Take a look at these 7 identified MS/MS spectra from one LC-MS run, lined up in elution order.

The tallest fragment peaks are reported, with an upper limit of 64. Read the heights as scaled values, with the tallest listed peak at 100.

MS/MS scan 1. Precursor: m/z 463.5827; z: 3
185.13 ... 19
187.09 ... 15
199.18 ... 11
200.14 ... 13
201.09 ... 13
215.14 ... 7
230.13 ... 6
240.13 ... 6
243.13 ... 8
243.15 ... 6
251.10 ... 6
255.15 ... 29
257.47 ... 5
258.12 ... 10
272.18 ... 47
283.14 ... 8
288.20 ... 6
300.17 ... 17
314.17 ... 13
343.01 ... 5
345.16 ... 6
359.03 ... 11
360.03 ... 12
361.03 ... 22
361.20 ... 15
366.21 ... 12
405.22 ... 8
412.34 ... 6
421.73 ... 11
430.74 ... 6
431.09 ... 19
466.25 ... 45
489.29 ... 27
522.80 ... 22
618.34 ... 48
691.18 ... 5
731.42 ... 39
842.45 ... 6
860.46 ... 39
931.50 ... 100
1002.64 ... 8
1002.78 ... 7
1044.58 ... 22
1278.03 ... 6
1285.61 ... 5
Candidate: SAWLAEIEKWR (confidence 0.99)
Error: +1.0 ppm
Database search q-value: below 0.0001
Annotation:
185.13 ... 19 [LA internal]
187.09 ... 15 [unknown]
199.18 ... 11 [unknown]
200.14 ... 13 [unknown]
201.09 ... 13 [AE internal]
215.14 ... 7 [EI-CO internal]
230.13 ... 6 [AW-CO internal]
240.13 ... 6 [unknown]
243.13 ... 8 [EI internal]
243.15 ... 6 [unknown]
251.10 ... 6 [unknown]
255.15 ... 29 [unknown]
257.47 ... 5 [unknown]
258.12 ... 10 [AW internal]
272.18 ... 47 [WL-CO internal]
283.14 ... 8 [unknown]
288.20 ... 6 [unknown]
300.17 ... 17 [WL internal]
314.17 ... 13 [LAE internal]
343.01 ... 5 [unknown]
345.16 ... 6 [b3+]
359.03 ... 11 [unknown]
360.03 ... 12 [unknown]
361.03 ... 22 [unknown]
361.20 ... 15 [y2+]
366.21 ... 12 [y5++]
405.22 ... 8 [unknown]
412.34 ... 6 [unknown]
421.73 ... 11 [y6-H2O++]
430.74 ... 6 [y6++]
431.09 ... 19 [unknown]
466.25 ... 45 [y7++]
489.29 ... 27 [y3+]
522.80 ... 22 [y8++]
618.34 ... 48 [y4+]
691.18 ... 5 [unknown]
731.42 ... 39 [y5+]
842.45 ... 6 [y6-H2O+]
860.46 ... 39 [y6+]
931.50 ... 100 [y7+]
1002.64 ... 8 [unknown]
1002.78 ... 7 [unknown]
1044.58 ... 22 [y8+]
1278.03 ... 6 [unknown]
1285.61 ... 5 [unknown]

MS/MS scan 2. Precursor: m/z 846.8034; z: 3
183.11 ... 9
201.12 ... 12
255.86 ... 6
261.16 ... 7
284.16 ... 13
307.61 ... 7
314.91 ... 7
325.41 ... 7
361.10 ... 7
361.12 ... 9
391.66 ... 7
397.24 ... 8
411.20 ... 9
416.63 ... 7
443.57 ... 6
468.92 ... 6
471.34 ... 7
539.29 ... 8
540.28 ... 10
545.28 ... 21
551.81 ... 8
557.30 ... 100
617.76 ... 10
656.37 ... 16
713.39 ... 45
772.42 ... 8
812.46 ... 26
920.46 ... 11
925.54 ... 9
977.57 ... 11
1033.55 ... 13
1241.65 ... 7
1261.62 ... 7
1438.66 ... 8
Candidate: VTTLAYKVTPYTFGALVGVPAGNAK (confidence 0.90)
Error: -0.4 ppm
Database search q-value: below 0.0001
Annotation:
183.11 ... 9 [b2-H2O+]
201.12 ... 12 [b2+]
255.86 ... 6 [unknown]
261.16 ... 7 [unknown]
284.16 ... 13 [b3-H2O+]
307.61 ... 7 [unknown]
314.91 ... 7 [unknown]
325.41 ... 7 [unknown]
361.10 ... 7 [unknown]
361.12 ... 9 [unknown]
391.66 ... 7 [unknown]
397.24 ... 8 [b4-H2O+]
411.20 ... 9 [PAGNA internal]
416.63 ... 7 [unknown]
443.57 ... 6 [unknown]
468.92 ... 6 [unknown]
471.34 ... 7 [unknown]
539.29 ... 8 [unknown]
540.28 ... 10 [y6-NH3+]
545.28 ... 21 [unknown]
551.81 ... 8 [unknown]
557.30 ... 100 [y6+]
617.76 ... 10 [unknown]
656.37 ... 16 [y7+]
713.39 ... 45 [y8+]
772.42 ... 8 [y16-H2O++]
812.46 ... 26 [y9+]
920.46 ... 11 [unknown]
925.54 ... 9 [y10+]
977.57 ... 11 [b9+]
1033.55 ... 13 [unknown]
1241.65 ... 7 [unknown]
1261.62 ... 7 [unknown]
1438.66 ... 8 [unknown]

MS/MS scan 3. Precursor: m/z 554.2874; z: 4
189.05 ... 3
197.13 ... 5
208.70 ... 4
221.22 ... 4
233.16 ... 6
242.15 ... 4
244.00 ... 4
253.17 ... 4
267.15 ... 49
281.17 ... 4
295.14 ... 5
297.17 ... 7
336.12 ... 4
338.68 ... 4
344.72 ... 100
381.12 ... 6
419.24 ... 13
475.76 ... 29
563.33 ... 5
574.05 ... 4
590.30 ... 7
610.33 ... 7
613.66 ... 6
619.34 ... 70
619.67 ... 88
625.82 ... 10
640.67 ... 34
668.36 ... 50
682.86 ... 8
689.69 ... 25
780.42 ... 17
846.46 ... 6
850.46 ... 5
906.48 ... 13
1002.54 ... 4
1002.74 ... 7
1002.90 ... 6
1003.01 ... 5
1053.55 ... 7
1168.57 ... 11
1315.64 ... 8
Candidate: FFGM[Oxidation]RPVLANDFDLRPFR (confidence 0.90)
Error: +0.0 ppm
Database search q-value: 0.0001
Annotation:
189.05 ... 3 [unknown]
197.13 ... 5 [PV internal]
208.70 ... 4 [unknown]
221.22 ... 4 [unknown]
233.16 ... 6 [unknown]
242.15 ... 4 [unknown]
244.00 ... 4 [unknown]
253.17 ... 4 [unknown]
267.15 ... 49 [a2+]
281.17 ... 4 [unknown]
295.14 ... 5 [b2+]
297.17 ... 7 [unknown]
336.12 ... 4 [unknown]
338.68 ... 4 [unknown]
344.72 ... 100 [y5++]
381.12 ... 6 [unknown]
419.24 ... 13 [y3+]
475.76 ... 29 [y7++]
563.33 ... 5 [unknown]
574.05 ... 4 [unknown]
590.30 ... 7 [y9++]
610.33 ... 7 [unknown]
613.66 ... 6 [unknown]
619.34 ... 70 [unknown]
619.67 ... 88 [unknown]
625.82 ... 10 [y10++]
640.67 ... 34 [y16+++]
668.36 ... 50 [unknown]
682.86 ... 8 [unknown]
689.69 ... 25 [y17+++]
780.42 ... 17 [y13++]
846.46 ... 6 [unknown]
850.46 ... 5 [unknown]
906.48 ... 13 [unknown]
1002.54 ... 4 [unknown]
1002.74 ... 7 [unknown]
1002.90 ... 6 [unknown]
1003.01 ... 5 [unknown]
1053.55 ... 7 [unknown]
1168.57 ... 11 [unknown]
1315.64 ... 8 [unknown]

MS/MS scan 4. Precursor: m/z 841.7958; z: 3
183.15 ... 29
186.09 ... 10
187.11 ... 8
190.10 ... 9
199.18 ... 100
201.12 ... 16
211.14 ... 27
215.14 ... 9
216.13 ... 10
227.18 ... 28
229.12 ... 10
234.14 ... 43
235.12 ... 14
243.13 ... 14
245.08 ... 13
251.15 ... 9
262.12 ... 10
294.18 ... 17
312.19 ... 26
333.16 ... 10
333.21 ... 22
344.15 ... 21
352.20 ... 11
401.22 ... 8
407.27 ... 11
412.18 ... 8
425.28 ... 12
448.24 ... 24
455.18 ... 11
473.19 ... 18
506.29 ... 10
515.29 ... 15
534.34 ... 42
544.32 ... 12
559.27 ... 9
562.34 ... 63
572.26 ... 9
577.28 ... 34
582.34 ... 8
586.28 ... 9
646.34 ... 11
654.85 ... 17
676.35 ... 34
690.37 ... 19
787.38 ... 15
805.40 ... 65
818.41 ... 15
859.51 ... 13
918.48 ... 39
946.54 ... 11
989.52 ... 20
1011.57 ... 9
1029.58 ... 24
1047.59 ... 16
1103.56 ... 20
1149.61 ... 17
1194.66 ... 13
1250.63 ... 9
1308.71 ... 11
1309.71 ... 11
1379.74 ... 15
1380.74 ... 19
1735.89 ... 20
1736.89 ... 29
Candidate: ILPLTLHPSLSTFNAIEVEDVSK (confidence 0.95)
Error: +0.9 ppm
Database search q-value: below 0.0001
Annotation:
183.15 ... 29 [LP-CO internal]
186.09 ... 10 [NA internal]
187.11 ... 8 [VS internal]
190.10 ... 9 [unknown]
199.18 ... 100 [a2+]
201.12 ... 16 [SL internal]
211.14 ... 27 [LP internal]
215.14 ... 9 [LT internal]
216.13 ... 10 [y2-H2O+]
227.18 ... 28 [b2+]
229.12 ... 10 [EV internal]
234.14 ... 43 [y2+]
235.12 ... 14 [HP internal]
243.13 ... 14 [IE internal]
245.08 ... 13 [ED internal]
251.15 ... 9 [LH internal]
262.12 ... 10 [FN internal]
294.18 ... 17 [PLT-H2O internal]
312.19 ... 26 [PLT internal]
333.16 ... 10 [FNA internal]
333.21 ... 22 [y3+]
344.15 ... 21 [VED internal]
352.20 ... 11 [TLH internal]
401.22 ... 8 [unknown]
407.27 ... 11 [unknown]
412.18 ... 8 [unknown]
425.28 ... 12 [LPLT internal]
448.24 ... 24 [y4+]
455.18 ... 11 [unknown]
473.19 ... 18 [EVED internal]
506.29 ... 10 [unknown]
515.29 ... 15 [unknown]
534.34 ... 42 [b10-H2O++]
544.32 ... 12 [unknown]
559.27 ... 9 [y5-H2O+]
562.34 ... 63 [PLTLH internal]
572.26 ... 9 [unknown]
577.28 ... 34 [y5+]
582.34 ... 8 [unknown]
586.28 ... 9 [unknown]
646.34 ... 11 [unknown]
654.85 ... 17 [unknown]
676.35 ... 34 [y6+]
690.37 ... 19 [unknown]
787.38 ... 15 [y7-H2O+]
805.40 ... 65 [y7+]
818.41 ... 15 [unknown]
859.51 ... 13 [unknown]
918.48 ... 39 [y8+]
946.54 ... 11 [unknown]
989.52 ... 20 [y9+]
1011.57 ... 9 [unknown]
1029.58 ... 24 [b19-H2O++]
1047.59 ... 16 [unknown]
1103.56 ... 20 [y10+]
1149.61 ... 17 [unknown]
1194.66 ... 13 [unknown]
1250.63 ... 9 [y11+]
1308.71 ... 11 [unknown]
1309.71 ... 11 [unknown]
1379.74 ... 15 [unknown]
1380.74 ... 19 [unknown]
1735.89 ... 20 [y16+]
1736.89 ... 29 [y16+ M+1]

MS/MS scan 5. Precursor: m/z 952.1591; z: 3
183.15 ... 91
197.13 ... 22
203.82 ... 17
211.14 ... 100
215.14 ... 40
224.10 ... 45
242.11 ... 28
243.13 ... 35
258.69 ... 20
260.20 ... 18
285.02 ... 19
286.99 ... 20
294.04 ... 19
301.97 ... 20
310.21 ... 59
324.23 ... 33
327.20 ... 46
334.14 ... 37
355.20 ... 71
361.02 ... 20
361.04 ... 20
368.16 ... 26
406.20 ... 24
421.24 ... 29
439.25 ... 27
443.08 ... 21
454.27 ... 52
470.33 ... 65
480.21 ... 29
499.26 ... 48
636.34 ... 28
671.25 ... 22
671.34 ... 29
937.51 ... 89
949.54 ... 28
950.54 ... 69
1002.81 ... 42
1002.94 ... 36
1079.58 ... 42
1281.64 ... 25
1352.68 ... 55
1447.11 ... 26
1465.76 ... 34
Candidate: GSPLVIGLGDGEFFIASDAAPIVEHTNK (confidence 0.90)
Error: +0.2 ppm
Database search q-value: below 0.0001
Annotation:
183.15 ... 91 [unknown]
197.13 ... 22 [unknown]
203.82 ... 17 [unknown]
211.14 ... 100 [unknown]
215.14 ... 40 [unknown]
224.10 ... 45 [b3-H2O+]
242.11 ... 28 [b3+]
243.13 ... 35 [unknown]
258.69 ... 20 [unknown]
260.20 ... 18 [unknown]
285.02 ... 19 [unknown]
286.99 ... 20 [unknown]
294.04 ... 19 [unknown]
301.97 ... 20 [unknown]
310.21 ... 59 [PLV internal]
324.23 ... 33 [unknown]
327.20 ... 46 [a4+]
334.14 ... 37 [GEF internal]
355.20 ... 71 [b4+]
361.02 ... 20 [unknown]
361.04 ... 20 [unknown]
368.16 ... 26 [EHT internal]
406.20 ... 24 [unknown]
421.24 ... 29 [unknown]
439.25 ... 27 [PIVE internal]
443.08 ... 21 [unknown]
454.27 ... 52 [b5+]
470.33 ... 65 [unknown]
480.21 ... 29 [unknown]
499.26 ... 48 [y4+]
636.34 ... 28 [unknown]
671.25 ... 22 [unknown]
671.34 ... 29 [unknown]
937.51 ... 89 [y8+]
949.54 ... 28 [unknown]
950.54 ... 69 [unknown]
1002.81 ... 42 [unknown]
1002.94 ... 36 [unknown]
1079.58 ... 42 [y10+]
1281.64 ... 25 [y12+]
1352.68 ... 55 [y13+]
1447.11 ... 26 [unknown]
1465.76 ... 34 [y14+]

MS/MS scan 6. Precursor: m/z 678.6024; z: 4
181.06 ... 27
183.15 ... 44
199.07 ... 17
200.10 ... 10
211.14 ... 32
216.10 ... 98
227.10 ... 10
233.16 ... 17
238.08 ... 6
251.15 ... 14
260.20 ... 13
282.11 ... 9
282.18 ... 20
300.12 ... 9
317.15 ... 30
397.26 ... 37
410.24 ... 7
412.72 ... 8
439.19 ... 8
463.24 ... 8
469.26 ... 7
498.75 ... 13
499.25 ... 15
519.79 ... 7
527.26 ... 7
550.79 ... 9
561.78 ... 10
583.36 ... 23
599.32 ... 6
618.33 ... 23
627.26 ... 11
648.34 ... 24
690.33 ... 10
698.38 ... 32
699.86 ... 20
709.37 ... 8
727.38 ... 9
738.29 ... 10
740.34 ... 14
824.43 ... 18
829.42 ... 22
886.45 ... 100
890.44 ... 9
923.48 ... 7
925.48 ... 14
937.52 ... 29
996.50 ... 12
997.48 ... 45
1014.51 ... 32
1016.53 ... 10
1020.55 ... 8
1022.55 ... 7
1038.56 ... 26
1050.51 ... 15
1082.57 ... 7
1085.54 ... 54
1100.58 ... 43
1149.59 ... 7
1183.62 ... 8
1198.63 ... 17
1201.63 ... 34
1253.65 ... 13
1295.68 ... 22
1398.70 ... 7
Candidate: SQTPISIHEFLYPLAQGMDSVHLK (confidence 0.99)
Error: +0.6 ppm
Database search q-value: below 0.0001
Annotation:
181.06 ... 27 [unknown]
183.15 ... 44 [PI-CO internal]
199.07 ... 17 [b2-NH3+]
200.10 ... 10 [AQ internal]
211.14 ... 32 [PI internal]
216.10 ... 98 [b2+]
227.10 ... 10 [unknown]
233.16 ... 17 [unknown]
238.08 ... 6 [unknown]
251.15 ... 14 [IH internal]
260.20 ... 13 [y2+]
282.11 ... 9 [unknown]
282.18 ... 20 [PLA internal]
300.12 ... 9 [b3-NH3+]
317.15 ... 30 [b3+]
397.26 ... 37 [y3+]
410.24 ... 7 [PLAQ internal]
412.72 ... 8 [unknown]
439.19 ... 8 [DSVH internal]
463.24 ... 8 [unknown]
469.26 ... 7 [unknown]
498.75 ... 13 [y9-H2O++]
499.25 ... 15 [y9-NH3++]
519.79 ... 7 [unknown]
527.26 ... 7 [IHEF internal]
550.79 ... 9 [unknown]
561.78 ... 10 [b10-H2O++]
583.36 ... 23 [y5+]
599.32 ... 6 [unknown]
618.33 ... 23 [b11-H2O++]
627.26 ... 11 [unknown]
648.34 ... 24 [y12++]
690.33 ... 10 [unknown]
698.38 ... 32 [y6+]
699.86 ... 20 [b12-H2O++]
709.37 ... 8 [unknown]
727.38 ... 9 [unknown]
738.29 ... 10 [unknown]
740.34 ... 14 [unknown]
824.43 ... 18 [unknown]
829.42 ... 22 [y7+]
886.45 ... 100 [y8+]
890.44 ... 9 [unknown]
923.48 ... 7 [unknown]
925.48 ... 14 [unknown]
937.52 ... 29 [unknown]
996.50 ... 12 [y9-H2O+]
997.48 ... 45 [y9-NH3+]
1014.51 ... 32 [y9+]
1016.53 ... 10 [unknown]
1020.55 ... 8 [unknown]
1022.55 ... 7 [unknown]
1038.56 ... 26 [unknown]
1050.51 ... 15 [unknown]
1082.57 ... 7 [unknown]
1085.54 ... 54 [y10+]
1100.58 ... 43 [unknown]
1149.59 ... 7 [unknown]
1183.62 ... 8 [unknown]
1198.63 ... 17 [y11+]
1201.63 ... 34 [unknown]
1253.65 ... 13 [b11+]
1295.68 ... 22 [y12+]
1398.70 ... 7 [b12-H2O+]

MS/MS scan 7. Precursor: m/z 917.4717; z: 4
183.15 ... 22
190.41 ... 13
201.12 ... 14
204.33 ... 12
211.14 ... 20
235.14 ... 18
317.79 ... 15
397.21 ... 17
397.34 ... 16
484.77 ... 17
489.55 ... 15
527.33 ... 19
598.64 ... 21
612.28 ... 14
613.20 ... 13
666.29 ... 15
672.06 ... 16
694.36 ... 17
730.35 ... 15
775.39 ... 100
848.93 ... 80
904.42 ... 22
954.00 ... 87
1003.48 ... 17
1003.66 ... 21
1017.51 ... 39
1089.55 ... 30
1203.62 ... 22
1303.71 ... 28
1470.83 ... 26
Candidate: RLLDYGYHAPTVYFPLIVSEALMIEPTETEAK (confidence 0.90)
Error: -3.1 ppm
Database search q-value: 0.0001
Annotation:
183.15 ... 22 [PL-CO internal]
190.41 ... 13 [unknown]
201.12 ... 14 [y2-NH3+]
204.33 ... 12 [unknown]
211.14 ... 20 [PL internal]
235.14 ... 18 [unknown]
317.79 ... 15 [unknown]
397.21 ... 17 [unknown]
397.34 ... 16 [unknown]
484.77 ... 17 [unknown]
489.55 ... 15 [unknown]
527.33 ... 19 [unknown]
598.64 ... 21 [b15+++]
612.28 ... 14 [unknown]
613.20 ... 13 [unknown]
666.29 ... 15 [unknown]
672.06 ... 16 [unknown]
694.36 ... 17 [unknown]
730.35 ... 15 [unknown]
775.39 ... 100 [y7+]
848.93 ... 80 [b14++]
904.42 ... 22 [y8+]
954.00 ... 87 [b16++]
1003.48 ... 17 [unknown]
1003.66 ... 21 [unknown]
1017.51 ... 39 [y9+]
1089.55 ... 30 [b9+]
1203.62 ... 22 [b21++]
1303.71 ... 28 [unknown]
1470.83 ... 26 [unknown]

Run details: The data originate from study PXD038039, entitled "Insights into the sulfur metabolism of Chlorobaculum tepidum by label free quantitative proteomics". Species of origin: Chlorobaculum tepidum TLS. Sample details: material: whole cell lysate; time: 40 hours post incubation. Peptides were produced with trypsin as the protease. Ions fragmented via HCD.